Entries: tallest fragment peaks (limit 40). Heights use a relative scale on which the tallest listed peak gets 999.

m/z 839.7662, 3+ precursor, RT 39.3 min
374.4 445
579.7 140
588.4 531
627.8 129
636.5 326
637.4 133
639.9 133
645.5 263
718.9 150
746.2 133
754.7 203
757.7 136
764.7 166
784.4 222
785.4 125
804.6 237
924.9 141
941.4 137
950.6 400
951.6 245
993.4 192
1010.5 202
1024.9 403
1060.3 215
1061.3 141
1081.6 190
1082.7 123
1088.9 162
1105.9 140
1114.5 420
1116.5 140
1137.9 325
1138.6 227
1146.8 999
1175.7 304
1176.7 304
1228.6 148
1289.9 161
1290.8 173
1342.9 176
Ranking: {"LIGDAAKNQVAM(ox)NPQNTVFDAKR": "90%"}
Modified residues: oxidation on M12
Chemical formula: C107H177N33O35S
Matched intensity: 55%
From protein: Heat shock 70 kDa protein 1-like (HSPA1L, A5A8V7)
Residues: 52-74
Observed mass: 2516.277 Da
Explained peaks: y3 = 374.4, y10^2+ = 588.4, y5 = 636.5, y5 iso1 = 637.4, y11^2+ = 645.5, y12^2+ = 718.9, y13^2+ = 754.7, y21^3+ = 764.7, b15^2+ = 784.4, y16^2+ = 924.9, b18^2+ = 941.4, y8 = 950.6, y8 iso1 = 951.6, b10 = 1010.5, y18^2+ = 1024.9, y19^2+ = 1060.3, b11 = 1081.6, b11 iso1 = 1082.7, y10 = 1175.7, b12 = 1228.6, y11 = 1289.9, b13 = 1342.9

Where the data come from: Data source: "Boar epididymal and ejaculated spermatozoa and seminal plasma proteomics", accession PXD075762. Sample: Sus scrofa domesticus. Conditions of this sample: strain: Pietrain; material: epididymal spermatozoa; health: mature fertile; fraction: gel band 17; extract: SDS extraction, SDS-PAGE in-gel tryptic digest. Proteolytic enzyme: trypsin. Spectra were recorded on LTQ Orbitrap Velos using CID fragmentation. The fragment scans are low resolution (about ±0.5 m/z).